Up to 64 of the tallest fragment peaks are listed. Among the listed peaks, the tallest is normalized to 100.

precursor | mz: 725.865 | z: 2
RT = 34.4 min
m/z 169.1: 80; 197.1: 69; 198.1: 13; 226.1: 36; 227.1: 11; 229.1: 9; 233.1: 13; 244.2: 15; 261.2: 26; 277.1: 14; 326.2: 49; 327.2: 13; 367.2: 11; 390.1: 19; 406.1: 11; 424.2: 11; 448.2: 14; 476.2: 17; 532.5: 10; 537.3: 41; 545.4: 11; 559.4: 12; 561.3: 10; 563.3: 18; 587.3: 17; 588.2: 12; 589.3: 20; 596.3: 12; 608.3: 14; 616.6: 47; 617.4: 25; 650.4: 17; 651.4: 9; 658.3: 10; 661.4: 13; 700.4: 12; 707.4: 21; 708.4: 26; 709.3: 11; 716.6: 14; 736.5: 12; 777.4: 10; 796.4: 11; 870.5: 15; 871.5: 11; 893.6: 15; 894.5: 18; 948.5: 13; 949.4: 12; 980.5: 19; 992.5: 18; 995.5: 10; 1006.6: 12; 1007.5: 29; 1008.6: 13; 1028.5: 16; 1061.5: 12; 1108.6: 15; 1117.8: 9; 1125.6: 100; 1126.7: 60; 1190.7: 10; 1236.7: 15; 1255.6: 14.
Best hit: PVEPGTGYIFENK - 0.99
Elemental formula: C67H99N15O21
Calculated mass: 1449.7140 Da
Share of listed intensity explained: 46%
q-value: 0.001
Precursor neutral mass: 1449.715 Da
Peptide ends: one end was not made by the enzyme
Stretches of unproven order: P1-V2, G5-T6, G7-Y8, N12-K13
What each peak is:
m/z 169.1: a2
m/z 197.1: b2
m/z 244.2: y2-NH3
m/z 261.2: y2
m/z 326.2: b3
m/z 390.1: y3
m/z 537.3: y4
m/z 563.3: b6-H2O or y10++
m/z 650.4: y5
m/z 796.4: y6-NH3
m/z 870.5: y7
m/z 1028.5: y9
m/z 1061.5: b10
m/z 1108.6: y10-NH3
m/z 1125.6: y10
m/z 1126.7: y10 isotope
m/z 1190.7: b11
m/z 1236.7: y11-H2O

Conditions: Sample conditions: organism: enrichment culture (Acetobacterium wieringae and Comamonas sp.); material: cells; medium: H2/bicarbonate minimal medium; treatment: no isoprene; time: 10 days. The digest was prepared with trypsin. Fragmentation was carried out by HCD, with Orbitrap Fusion Lumos as the instrument. The fragment scans are low resolution (about ±0.5 m/z).